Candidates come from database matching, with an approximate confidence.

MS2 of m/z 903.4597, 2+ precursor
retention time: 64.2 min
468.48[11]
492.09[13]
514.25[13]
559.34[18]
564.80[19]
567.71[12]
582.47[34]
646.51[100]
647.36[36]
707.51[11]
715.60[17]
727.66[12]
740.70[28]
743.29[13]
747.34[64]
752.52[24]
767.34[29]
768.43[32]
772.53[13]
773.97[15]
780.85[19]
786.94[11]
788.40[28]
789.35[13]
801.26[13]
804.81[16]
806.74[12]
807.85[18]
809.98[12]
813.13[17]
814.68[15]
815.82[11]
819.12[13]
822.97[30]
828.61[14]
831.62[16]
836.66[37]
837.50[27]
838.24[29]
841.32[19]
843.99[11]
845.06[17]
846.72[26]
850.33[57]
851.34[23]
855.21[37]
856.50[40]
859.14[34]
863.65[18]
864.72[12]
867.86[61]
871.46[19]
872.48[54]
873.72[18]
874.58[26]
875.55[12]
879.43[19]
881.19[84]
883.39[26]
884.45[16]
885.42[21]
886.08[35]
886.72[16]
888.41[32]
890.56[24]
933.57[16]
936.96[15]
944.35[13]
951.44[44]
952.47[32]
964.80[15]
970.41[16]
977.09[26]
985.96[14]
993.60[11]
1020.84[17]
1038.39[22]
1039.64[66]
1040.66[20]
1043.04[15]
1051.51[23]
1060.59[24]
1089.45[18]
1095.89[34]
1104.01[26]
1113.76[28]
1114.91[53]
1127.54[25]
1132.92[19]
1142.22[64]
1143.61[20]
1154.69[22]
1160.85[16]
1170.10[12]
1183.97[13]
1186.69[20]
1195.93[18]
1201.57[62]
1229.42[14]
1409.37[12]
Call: GLTYGIYSGFTPM(+15.99)QVR, probability 0.90
Formula: C82H124N20O24S; Monoisotopic mass: 1804.8818 Da; Error: +12.8 ppm; Intensity explained: 16%; Bonds covered: 6 of 15; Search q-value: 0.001
Assigned peaks:
646.51,y5
747.34,y6
951.44,y8
1038.39,y9
1201.57,y10
492.09,b5
768.43,b7
647.36,y5 13C
952.47,y8 13C

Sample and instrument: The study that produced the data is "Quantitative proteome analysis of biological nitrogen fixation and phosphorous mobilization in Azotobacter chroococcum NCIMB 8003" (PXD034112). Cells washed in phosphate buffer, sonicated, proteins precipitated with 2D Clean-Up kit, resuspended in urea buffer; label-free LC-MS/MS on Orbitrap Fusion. Sample details: organism: Azotobacter chroococcum; strain: NCIMB 8003; material: cells. Digestion was done with trypsin. For these measurements the instrument was Orbitrap Fusion and fragmentation was done by CID. Fragment m/z values are accurate only to about 0.5.